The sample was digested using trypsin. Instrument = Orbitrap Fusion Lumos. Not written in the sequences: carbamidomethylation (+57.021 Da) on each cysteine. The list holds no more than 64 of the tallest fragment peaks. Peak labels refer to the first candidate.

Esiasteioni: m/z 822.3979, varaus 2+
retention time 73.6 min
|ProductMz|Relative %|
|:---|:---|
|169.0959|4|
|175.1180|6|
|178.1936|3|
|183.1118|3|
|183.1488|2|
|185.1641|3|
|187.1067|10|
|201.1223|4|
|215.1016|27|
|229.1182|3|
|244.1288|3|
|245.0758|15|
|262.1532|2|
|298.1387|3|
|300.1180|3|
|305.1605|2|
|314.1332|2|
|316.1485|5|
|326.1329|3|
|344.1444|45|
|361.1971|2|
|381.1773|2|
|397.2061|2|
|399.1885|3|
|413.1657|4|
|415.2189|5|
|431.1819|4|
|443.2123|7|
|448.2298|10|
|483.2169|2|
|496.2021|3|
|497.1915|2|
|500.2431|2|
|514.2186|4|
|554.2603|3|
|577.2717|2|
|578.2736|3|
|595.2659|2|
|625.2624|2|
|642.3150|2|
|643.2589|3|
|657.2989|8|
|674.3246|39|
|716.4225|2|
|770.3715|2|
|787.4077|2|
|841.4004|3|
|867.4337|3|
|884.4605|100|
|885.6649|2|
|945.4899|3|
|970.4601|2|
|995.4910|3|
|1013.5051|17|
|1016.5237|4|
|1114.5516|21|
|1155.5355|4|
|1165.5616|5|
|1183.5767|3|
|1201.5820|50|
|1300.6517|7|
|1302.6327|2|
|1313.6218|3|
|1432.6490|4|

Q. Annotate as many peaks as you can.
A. y1 = 175.1180, y2 = 361.1971, y3 = 448.2298, y4 = 577.2717, y5 = 674.3246, y6 = 787.4077, y7 = 884.4605, y8 = 1013.5051, y9 = 1114.5516, y10 = 1201.5820, y11 = 1300.6517, b2 = 215.1016, b3 = 344.1444, b4 = 443.2123, y5-NH3 = 657.2989, y7-NH3 = 867.4337, y8-H2O = 995.4910, y10-H2O = 1183.5767, y11-NH3 2+ = 642.3150, b3-H2O = 326.1329, a2 = 187.1067, a3 = 316.1485, a4 = 415.2189, EV-CO internal = 201.1223, EV internal = 229.1182, DE internal = 245.0758, PES internal = 314.1332

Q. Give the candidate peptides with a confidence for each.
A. VDEVSTEPIPESWR [high, 99%]

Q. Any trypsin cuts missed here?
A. No site was missed.

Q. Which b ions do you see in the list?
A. b2, b3 and b4.

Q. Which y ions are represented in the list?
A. y1, y2, y3, y4, y5, y6, y7, y8, y9, y10 and y11.

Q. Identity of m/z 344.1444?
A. m/z 344.1444 = b3; the first 3 residues (VDE), charge 1+.